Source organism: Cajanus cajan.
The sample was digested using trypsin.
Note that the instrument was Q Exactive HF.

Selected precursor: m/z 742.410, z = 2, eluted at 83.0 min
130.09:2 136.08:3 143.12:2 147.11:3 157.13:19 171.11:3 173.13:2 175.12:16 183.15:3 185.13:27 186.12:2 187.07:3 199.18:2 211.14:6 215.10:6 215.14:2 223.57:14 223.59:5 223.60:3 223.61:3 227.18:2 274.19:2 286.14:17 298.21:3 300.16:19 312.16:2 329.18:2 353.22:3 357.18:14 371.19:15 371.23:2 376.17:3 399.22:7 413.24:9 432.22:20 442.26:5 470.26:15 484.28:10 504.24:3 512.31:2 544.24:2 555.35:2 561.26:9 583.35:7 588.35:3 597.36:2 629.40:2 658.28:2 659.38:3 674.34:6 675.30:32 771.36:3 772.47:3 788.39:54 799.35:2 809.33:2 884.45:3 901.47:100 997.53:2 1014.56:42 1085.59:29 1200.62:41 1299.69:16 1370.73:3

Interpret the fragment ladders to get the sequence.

Neutral precursor mass: 1482.805 Da, from m/z 742.410 at charge 2+.

From a start of water plus a proton (19.018), the y ions read from the C-terminal end:
y1 175.12: +156.10 = R
y 432.22: +257.10 = possibly A + W, or C(+57.02) + P, or E + Q (order not shown)
y 561.26: +129.04 = E
y 675.30: +114.04 = N
y 788.39: +113.09 = L/I
y 901.47: +113.08 = L/I
y 1014.56: +113.09 = L/I
y 1085.59: +71.03 = A
y 1200.62: +115.03 = D
y 1299.69: +99.07 = V
y 1370.73: +71.04 = A
MH+ exceeds the last y ion by 113.08, corresponding to L/I

The b-ion series, read from the N-terminus, with a start of 1.007 (one proton):
b2 185.13: +184.12 = possibly A + L/I (order not shown)
b4 399.22: +214.09 = possibly D + V (order not shown)
b5 470.26: +71.04 = A
b6 583.35: +113.09 = L/I

What the steps support is LAVDALLLNE[257.10 Da]R; they leave the rest open. L = Leu or Ile.

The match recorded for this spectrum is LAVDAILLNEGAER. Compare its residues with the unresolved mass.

The gap of 257.10 is GAE, calculated 257.101.
Its calculated mass is 1482.804 Da, and the precursor gives 1482.805.

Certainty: 0.99
Labelled peaks:
- 175.12: y1
- 432.22: y4
- 561.26: y5
- 675.30: y6
- 788.39: y7
- 901.47: y8
- 1014.56: y9
- 1085.59: y10
- 1200.62: y11
- 1299.69: y12
- 1370.73: y13
- 185.13: b2
- 399.22: b4
- 470.26: b5
- 583.35: b6
- 544.24: y5-NH3
- 658.28: y6-NH3
- 771.36: y7-NH3
- 884.45: y8-NH3
- 997.53: y9-NH3
- 157.13: a2
- 371.23: a4
- 442.26: a5
- 555.35: a6
- 143.12: int AV-CO
- 171.11: int AV
- 187.07: int DA
- 199.18: int IL-CO
- 215.10: int VD
- 227.18: int IL
- 286.14: int AVD
- 298.21: int AIL
- 300.16: int DAI
- 357.18: int LNE
- 413.24: int DAIL